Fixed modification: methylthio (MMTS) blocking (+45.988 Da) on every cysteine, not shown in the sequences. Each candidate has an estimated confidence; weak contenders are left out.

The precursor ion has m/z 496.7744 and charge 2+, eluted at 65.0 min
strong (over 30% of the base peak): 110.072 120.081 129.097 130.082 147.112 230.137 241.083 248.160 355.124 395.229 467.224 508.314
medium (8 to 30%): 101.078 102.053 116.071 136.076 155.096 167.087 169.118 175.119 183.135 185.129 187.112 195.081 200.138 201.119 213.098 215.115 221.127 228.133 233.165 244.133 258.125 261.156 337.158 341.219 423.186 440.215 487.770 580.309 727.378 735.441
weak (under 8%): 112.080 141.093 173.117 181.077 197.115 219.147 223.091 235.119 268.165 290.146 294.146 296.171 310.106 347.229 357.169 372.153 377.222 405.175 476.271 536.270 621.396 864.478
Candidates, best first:
#1 QENILFTK - 99%
Monoisotopic mass: 991.5338 Da; Error: +0.4 ppm; Intensity explained: 45%; Bonds covered: 7 of 7; Neutral mass: 991.534 Da; Order not shown by the fragments: none
Annotated peaks: 120.081 is immonium F | 147.112 is y1 | 200.138 is int NI-CO | 228.133 is int NI | 241.083 is b2-NH3 | 248.160 is y2 | 341.219 is int NIL | 355.124 is b3-NH3 | 372.153 is b3 | 377.222 is y3-H2O | 395.229 is y3 | 467.224 is b4-H2O | 487.770 is precursor-H2O^2 | 508.314 is y4 | 580.309 is b5-H2O | 621.396 is y5 | 727.378 is b6-H2O | 735.441 is y6 | 864.478 is y7

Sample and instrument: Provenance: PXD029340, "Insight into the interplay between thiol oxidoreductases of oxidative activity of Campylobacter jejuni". Origin (species): Campylobacter jejuni subsp. jejuni 81116. The study characterises the oxidative Dsb disulfide-bond system of Campylobacter jejuni, combining structural and biochemical work on two monomeric DsbA proteins. Comparative proteomics of periplasmic extracts compared wild-type cells with a double mutant lacking DsbA1 and C8J_1298, with three biological replicates each, to identify Dsb substrates. Sample details: strain: 81116; genome: CP000814; material: cells; extract: periplasmic proteins (osmotic shock, TCA precipitation); medium: BHI with 5% fetal bovine serum; time: 16-18 h; setting: microaerobic, 37 °C. Digested with trypsin. Instrument used: Q Exactive.